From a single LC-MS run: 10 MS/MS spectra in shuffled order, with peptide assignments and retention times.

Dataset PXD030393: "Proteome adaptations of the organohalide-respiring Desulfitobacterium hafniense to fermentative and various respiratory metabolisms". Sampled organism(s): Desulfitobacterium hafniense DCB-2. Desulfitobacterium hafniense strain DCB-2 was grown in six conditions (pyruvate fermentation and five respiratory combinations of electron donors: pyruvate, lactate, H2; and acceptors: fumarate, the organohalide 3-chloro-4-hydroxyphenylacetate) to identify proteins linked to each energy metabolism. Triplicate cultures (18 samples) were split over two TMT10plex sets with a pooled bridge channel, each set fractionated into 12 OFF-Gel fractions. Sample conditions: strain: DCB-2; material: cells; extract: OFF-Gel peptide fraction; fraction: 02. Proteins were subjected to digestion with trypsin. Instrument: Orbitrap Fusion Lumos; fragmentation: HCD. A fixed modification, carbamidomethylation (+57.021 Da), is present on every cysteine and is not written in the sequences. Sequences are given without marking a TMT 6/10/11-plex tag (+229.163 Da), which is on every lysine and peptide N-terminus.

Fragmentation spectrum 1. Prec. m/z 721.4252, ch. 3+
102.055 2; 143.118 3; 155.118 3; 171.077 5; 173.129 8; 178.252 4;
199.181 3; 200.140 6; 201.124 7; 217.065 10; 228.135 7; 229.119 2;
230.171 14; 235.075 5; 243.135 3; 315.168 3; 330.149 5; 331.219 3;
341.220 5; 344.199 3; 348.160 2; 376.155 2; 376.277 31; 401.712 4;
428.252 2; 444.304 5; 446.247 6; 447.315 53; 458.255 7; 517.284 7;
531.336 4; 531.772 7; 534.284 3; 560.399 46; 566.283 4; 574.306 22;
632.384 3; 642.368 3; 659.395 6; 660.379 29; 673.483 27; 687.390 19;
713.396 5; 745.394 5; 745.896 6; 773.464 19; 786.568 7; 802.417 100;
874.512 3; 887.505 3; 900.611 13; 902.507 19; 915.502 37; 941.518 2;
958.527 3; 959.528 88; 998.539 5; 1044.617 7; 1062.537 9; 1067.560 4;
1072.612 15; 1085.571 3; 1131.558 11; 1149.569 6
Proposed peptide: SEAGIDIM(+15.99)SINLLLAK (0.99)
Fragment ions:
376.28	y1
447.32	y2
560.40	y3
673.48	y4
786.57	y5
900.61	y6
446.25	b2
517.28	b3
574.31	b4
687.39	b5
802.42	b6
915.50	b7
1062.54	b8
1149.57	b9
998.54	b8-CH4SO
1085.57	b9-CH4SO
1131.56	b9-H2O
659.40	a5
887.51	a7
173.13	int SI-CO
200.14	int IN-CO
201.12	int SI
217.07	int M(+15.99)S-H2O
228.14	int IN
229.12	int ID
235.08	int M(+15.99)S
315.17	int SIN
330.15	int IM(+15.99)S-H2O
341.22	int INL
348.16	int IM(+15.99)S
376.16	int DIM(+15.99)
428.25	int SINL
102.06	immonium E
230.17	tag ion
Retention time: 119.8 min

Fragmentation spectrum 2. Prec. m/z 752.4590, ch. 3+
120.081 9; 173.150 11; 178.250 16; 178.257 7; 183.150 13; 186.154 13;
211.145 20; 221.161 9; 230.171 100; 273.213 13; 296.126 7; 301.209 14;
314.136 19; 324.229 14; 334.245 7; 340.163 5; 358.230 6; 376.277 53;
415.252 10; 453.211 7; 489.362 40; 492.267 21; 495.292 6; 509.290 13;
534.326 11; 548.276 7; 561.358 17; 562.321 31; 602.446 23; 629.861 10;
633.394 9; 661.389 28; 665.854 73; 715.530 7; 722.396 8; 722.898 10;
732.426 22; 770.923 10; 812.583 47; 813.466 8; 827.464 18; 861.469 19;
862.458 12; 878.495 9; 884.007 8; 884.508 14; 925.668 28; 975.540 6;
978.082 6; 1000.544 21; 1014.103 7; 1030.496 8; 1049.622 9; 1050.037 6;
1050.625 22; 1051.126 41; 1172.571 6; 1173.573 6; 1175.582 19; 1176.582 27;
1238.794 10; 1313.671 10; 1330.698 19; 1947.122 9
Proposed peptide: AGGFVAERPTDIPLILK (0.99)
Fragment ions:
376.28	y1
489.36	y2
602.45	y3
715.53	y4
812.58	y5
925.67	y6
1238.79	y9
978.08	y16^2
301.21	b1
358.23	b2
415.25	b3
562.32	b4
661.39	b5
732.43	b6
861.47	b7
509.29	b8^2
1330.70	b11
665.85	b11^2
722.40	b12^2
770.92	b13^2
827.46	b14^2
884.01	b15^2
1000.54	b8-NH3
1313.67	b11-NH3
273.21	a1
534.33	a4
633.39	a5
183.15	int IP-CO
211.15	int IP
296.13	int PTD-H2O
314.14	int PTD
324.23	int IPL
120.08	immonium F
230.17	tag ion
722.90	b12^2+i
884.51	b15^2+i
Retention time: 104.0 min

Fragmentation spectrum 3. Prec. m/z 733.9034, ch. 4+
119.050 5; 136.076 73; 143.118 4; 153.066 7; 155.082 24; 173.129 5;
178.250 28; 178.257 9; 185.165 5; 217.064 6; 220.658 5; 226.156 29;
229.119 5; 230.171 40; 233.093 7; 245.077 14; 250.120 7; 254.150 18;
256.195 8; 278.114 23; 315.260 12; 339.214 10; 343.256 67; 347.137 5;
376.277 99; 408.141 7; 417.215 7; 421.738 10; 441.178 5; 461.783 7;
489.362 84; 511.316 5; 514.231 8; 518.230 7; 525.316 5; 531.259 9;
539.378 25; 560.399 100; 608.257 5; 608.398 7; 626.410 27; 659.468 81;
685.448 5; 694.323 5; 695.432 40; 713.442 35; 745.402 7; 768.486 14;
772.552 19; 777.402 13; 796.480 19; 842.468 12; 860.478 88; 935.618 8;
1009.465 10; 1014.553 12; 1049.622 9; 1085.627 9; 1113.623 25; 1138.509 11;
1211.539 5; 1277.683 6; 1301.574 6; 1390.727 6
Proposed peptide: IPVSSM(+15.99)PGVYNYSLDEYIVALK (0.99)
Fragment ions:
376.28	y1
489.36	y2
560.40	y3
659.47	y4
772.55	y5
935.62	y6
343.26	b1
539.38	b3
626.41	b4
713.44	b5
860.48	b6
1014.55	b8
1113.62	b9
1390.73	b11
608.40	b4-H2O
695.43	b5-H2O
796.48	b6-CH4SO
842.47	b6-H2O
1049.62	b9-CH4SO
315.26	a1
685.45	a5
1085.63	a9
155.08	int PG
229.12	int LD
245.08	int DE
250.12	int YN-CO
254.15	int PGV
278.11	int YN
408.14	int DEY
417.22	int PGVY
441.18	int YNY
518.23	int PVSSM(+15.99)
531.26	int PGVYN
694.32	int PGVYNY
136.08	immonium Y
230.17	tag ion
Retention time: 121.0 min

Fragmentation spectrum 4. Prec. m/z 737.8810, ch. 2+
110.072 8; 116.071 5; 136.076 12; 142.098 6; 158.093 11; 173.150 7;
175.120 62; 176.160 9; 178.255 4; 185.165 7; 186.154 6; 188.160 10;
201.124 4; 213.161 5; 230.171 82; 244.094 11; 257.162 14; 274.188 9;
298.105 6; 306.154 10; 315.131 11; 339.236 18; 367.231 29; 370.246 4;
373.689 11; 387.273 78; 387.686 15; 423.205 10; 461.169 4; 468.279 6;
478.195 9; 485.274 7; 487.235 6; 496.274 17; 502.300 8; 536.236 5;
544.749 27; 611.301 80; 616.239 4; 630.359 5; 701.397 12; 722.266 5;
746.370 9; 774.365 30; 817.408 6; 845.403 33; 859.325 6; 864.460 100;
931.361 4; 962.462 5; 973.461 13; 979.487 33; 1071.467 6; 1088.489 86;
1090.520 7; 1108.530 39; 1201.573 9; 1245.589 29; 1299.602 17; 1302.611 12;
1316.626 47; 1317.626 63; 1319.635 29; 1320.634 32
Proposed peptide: HEDYAQDIVR (0.99)
Fragment ions:
175.12	y1
274.19	y2
387.27	y3
502.30	y4
630.36	y5
701.40	y6
864.46	y7
979.49	y8
1108.53	y9
367.23	b1
496.27	b2
611.30	b3
774.37	b4
845.40	b5
423.21	b5^2
973.46	b6
487.24	b6^2
1088.49	b7
544.75	b7^2
1201.57	b8
158.09	y1-NH3
257.16	y2-NH3
370.25	y3-NH3
485.27	y4-NH3
962.46	y8-NH3
1090.52	y9-H2O
1071.47	b7-NH3
536.24	b7-NH3^2
339.24	a1
468.28	a2
746.37	a4
817.41	a5
185.17	int IV-CO
213.16	int IV
244.09	int QD
315.13	int AQD
478.20	int DYAQ
110.07	immonium H
136.08	immonium Y
230.17	tag ion
Retention time: 60.6 min

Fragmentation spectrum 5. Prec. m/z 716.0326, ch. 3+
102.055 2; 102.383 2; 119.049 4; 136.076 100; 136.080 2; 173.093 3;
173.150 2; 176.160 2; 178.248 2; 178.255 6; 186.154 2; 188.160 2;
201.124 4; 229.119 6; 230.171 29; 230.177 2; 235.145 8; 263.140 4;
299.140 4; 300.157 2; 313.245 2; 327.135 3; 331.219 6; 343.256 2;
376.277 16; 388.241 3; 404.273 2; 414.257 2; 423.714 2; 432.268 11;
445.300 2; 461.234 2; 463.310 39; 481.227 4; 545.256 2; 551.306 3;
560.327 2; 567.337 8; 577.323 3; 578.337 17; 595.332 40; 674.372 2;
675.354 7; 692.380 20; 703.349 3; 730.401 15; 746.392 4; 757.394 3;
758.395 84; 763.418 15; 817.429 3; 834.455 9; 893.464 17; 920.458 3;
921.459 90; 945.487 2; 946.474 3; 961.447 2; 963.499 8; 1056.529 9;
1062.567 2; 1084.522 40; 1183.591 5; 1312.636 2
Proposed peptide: TTYYYYVEAANDSK (0.99)
Fragment ions:
376.28	y1
463.31	y2
578.34	y3
692.38	y4
763.42	y5
834.46	y6
963.50	y7
1062.57	y8
331.22	b1
432.27	b2
595.33	b3
758.40	b4
921.46	b5
1084.52	b6
1183.59	b7
1312.64	b8
445.30	y2-H2O
560.33	y3-H2O
674.37	y4-H2O
675.35	y4-NH3
746.39	y5-NH3
817.43	y6-NH3
945.49	y7-H2O
946.47	y7-NH3
414.26	b2-H2O
577.32	b3-H2O
404.27	a2
567.34	a3
730.40	a4
893.46	a5
1056.53	a6
201.12	int VE-CO
229.12	int VE
235.15	int YV-CO
263.14	int YV
299.14	int YY-CO
300.16	int VEA
327.14	int YY
102.06	immonium E
136.08	immonium Y
230.17	tag ion
Retention time: 88.0 min

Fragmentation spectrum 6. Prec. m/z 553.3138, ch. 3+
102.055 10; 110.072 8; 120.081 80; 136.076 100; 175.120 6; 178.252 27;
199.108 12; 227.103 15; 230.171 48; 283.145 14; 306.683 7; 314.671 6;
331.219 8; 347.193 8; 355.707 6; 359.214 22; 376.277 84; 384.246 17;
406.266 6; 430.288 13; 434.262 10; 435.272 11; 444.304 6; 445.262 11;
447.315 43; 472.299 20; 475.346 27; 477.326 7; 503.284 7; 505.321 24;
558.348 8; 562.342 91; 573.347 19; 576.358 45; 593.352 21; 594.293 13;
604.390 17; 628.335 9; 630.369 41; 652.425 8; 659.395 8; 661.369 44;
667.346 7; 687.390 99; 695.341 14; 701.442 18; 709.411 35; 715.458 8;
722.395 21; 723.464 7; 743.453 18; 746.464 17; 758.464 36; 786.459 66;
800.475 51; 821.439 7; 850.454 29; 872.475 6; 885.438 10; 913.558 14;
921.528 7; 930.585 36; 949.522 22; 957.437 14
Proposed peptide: ELTGGVYFGEK (0.99)
Fragment ions:
376.28	y1
505.32	y2
562.34	y3
709.41	y4
872.48	y5
359.21	b1
472.30	b2
573.35	b3
630.37	b4
687.39	b5
786.46	b6
949.52	b7
331.22	a1
444.30	a2
659.40	a5
758.46	a6
921.53	a7
102.06	immonium E
120.08	immonium F
136.08	immonium Y
230.17	tag ion
Retention time: 90.2 min

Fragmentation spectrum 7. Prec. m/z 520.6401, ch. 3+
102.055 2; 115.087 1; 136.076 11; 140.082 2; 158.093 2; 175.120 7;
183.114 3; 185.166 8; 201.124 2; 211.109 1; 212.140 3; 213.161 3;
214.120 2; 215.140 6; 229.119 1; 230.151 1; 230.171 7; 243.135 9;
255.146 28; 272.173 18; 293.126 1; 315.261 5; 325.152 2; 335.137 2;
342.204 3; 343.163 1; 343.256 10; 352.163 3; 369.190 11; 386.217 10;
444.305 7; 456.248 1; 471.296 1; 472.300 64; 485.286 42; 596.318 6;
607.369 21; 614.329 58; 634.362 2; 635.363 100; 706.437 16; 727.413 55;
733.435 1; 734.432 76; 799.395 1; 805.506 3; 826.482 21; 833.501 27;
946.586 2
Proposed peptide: LEYVVIEVNPR (0.99)
Fragment ions:
175.12	y1
272.17	y2
386.22	y3
485.29	y4
614.33	y5
727.41	y6
826.48	y7
343.26	b1
472.30	b2
635.36	b3
734.43	b4
833.50	b5
946.59	b6
158.09	y1-NH3
255.15	y2-NH3
369.19	y3-NH3
596.32	y5-H2O
315.26	a1
444.31	a2
607.37	a3
706.44	a4
805.51	a5
185.17	int VI-CO
201.12	int EV-CO
211.11	int EV-H2O
213.16	int VI
214.12	int VN
215.14	int IE-CO
229.12	int EV
243.14	int IE
325.15	int EVN-H2O
342.20	int VIE
343.16	int EVN
456.25	int IEVN
102.06	immonium E
136.08	immonium Y
230.17	tag ion
Retention time: 100.5 min

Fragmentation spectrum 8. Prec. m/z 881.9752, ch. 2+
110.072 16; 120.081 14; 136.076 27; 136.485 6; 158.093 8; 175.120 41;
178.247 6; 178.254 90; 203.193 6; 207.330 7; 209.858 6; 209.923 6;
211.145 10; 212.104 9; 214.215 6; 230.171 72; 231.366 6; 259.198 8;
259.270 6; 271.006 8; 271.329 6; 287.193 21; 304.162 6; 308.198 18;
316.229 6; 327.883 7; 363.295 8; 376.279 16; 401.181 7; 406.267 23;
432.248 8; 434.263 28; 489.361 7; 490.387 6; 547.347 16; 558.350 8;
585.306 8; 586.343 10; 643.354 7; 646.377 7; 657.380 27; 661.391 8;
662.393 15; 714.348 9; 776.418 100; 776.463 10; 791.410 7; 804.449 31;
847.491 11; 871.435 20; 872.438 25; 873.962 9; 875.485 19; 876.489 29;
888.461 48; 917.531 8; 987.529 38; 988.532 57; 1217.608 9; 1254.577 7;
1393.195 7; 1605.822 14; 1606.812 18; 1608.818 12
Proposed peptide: GFLNDVPPIYNER (0.99)
Fragment ions:
175.12	y1
304.16	y2
791.41	y6
888.46	y7
987.53	y8
287.19	b1
434.26	b2
547.35	b3
661.39	b4
776.42	b5
875.49	b6
158.09	y1-NH3
401.18	y3-NH3
871.44	y7-NH3
259.20	a1
406.27	a2
847.49	a6
308.20	int PPI
585.31	int PPIYN
714.35	int PPIYNE
120.08	immonium F
136.08	immonium Y
230.17	tag ion
Retention time: 99.5 min

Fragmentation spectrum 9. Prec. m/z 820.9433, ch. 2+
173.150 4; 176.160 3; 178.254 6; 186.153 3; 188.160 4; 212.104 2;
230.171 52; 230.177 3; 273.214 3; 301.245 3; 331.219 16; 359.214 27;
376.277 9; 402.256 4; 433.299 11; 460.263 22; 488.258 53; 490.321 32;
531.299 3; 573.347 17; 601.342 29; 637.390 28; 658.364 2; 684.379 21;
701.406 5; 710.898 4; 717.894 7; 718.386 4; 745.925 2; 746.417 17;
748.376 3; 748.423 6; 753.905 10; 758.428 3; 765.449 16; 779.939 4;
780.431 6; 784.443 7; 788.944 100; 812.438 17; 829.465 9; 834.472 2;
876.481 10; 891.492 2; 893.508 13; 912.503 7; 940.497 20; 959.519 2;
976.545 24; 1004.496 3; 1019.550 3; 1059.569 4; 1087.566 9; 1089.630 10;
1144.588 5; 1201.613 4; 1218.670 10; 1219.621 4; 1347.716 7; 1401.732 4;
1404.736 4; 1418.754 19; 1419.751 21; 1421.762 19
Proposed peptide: EELM(+15.99)QQFGGK (0.99)
Fragment ions:
376.28	y1
433.30	y2
490.32	y3
637.39	y4
765.45	y5
893.51	y6
359.21	b1
488.26	b2
601.34	b3
748.38	b4
1004.50	b6
748.42	y5-NH3
876.48	y6-NH3
976.55	y7-CH4SO
1089.63	y8-CH4SO
1218.67	y9-CH4SO
684.38	b4-CH4SO
812.44	b5-CH4SO
940.50	b6-CH4SO
1087.57	b7-CH4SO
1144.59	b8-CH4SO
1201.61	b9-CH4SO
331.22	a1
460.26	a2
573.35	a3
788.94	precursor-CH4SO^2
230.17	tag ion
Retention time: 74.3 min

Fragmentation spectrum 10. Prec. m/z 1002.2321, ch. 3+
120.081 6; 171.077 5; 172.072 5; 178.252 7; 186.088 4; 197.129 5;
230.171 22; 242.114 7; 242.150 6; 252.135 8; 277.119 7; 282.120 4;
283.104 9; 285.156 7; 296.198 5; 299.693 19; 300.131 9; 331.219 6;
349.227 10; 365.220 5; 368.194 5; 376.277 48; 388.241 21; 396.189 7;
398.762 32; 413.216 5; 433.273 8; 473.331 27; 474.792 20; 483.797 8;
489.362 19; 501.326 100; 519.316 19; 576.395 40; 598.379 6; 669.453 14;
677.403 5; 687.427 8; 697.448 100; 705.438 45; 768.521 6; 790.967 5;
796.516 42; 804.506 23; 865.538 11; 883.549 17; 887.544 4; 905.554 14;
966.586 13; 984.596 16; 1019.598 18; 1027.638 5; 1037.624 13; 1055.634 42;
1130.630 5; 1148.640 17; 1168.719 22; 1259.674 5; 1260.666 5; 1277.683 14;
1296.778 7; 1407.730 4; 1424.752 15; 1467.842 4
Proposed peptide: TGIPVVSTAIQGNLFEENTVESLK (0.99)
Fragment ions:
376.28	y1
489.36	y2
576.40	y3
705.44	y4
804.51	y5
905.55	y6
1019.60	y7
1148.64	y8
1277.68	y9
1424.75	y10
331.22	b1
388.24	b2
501.33	b3
598.38	b4
697.45	b5
796.52	b6
883.55	b7
984.60	b8
1055.63	b9
1168.72	b10
1296.78	b11
1467.84	b13
687.43	y4-H2O
887.54	y6-H2O
1130.63	y8-H2O
1259.67	y9-H2O
1260.67	y9-NH3
1407.73	y10-NH3
865.54	b7-H2O
966.59	b8-H2O
1037.62	b9-H2O
473.33	a3
669.45	a5
768.52	a6
1027.64	a9
172.07	int GN
186.09	int QG
197.13	int PV
242.15	int IQ
277.12	int FE
285.16	int GNL
296.20	int PVV
300.13	int QGN
413.22	int IQGN
120.08	immonium F
230.17	tag ion
Retention time: 118.3 min